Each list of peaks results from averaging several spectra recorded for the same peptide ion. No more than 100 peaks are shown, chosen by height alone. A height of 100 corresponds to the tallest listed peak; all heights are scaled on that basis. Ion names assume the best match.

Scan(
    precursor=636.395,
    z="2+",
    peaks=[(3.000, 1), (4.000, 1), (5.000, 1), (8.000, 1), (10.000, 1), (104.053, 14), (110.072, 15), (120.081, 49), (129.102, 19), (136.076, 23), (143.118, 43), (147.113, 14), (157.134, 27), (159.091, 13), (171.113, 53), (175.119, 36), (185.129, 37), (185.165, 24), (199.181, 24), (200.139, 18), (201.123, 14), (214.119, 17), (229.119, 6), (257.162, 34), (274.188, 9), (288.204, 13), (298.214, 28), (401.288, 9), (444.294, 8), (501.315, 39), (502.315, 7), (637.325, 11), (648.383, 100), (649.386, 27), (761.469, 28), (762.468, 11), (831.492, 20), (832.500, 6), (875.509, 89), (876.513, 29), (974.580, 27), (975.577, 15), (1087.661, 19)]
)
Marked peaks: 175.119 is y1 +R | 274.188 is y2 +V | 444.294 is y4 +GI | 501.315 is y5 +G | 648.383 is y6 +F | 761.469 is y7 +I | 875.509 is y8 +N | 974.580 is y9 +V | 1087.661 is y10 +L | 185.129 is b2 +AI | 298.214 is b3 +L | 257.162 is y2-NH3 | 157.134 is a2 | 143.118 is internal-GI-CO | 171.113 is internal-GI | 214.119 is internal-VN | 120.081 is imm. F | 502.315 is y5 13C | 649.386 is y6 13C | 762.468 is y7 13C | 876.513 is y8 13C | 975.577 is y9 13C
Assignment: AILVNIFGGIVR 99%
Modifications: none | Elemental formula: C60H102N16O14 | Calculated mass: 1270.7761 Da | Backbone bonds with an ion: 9 of 11

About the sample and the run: Organism(s): Escherichia coli. Fragmentation by HCD.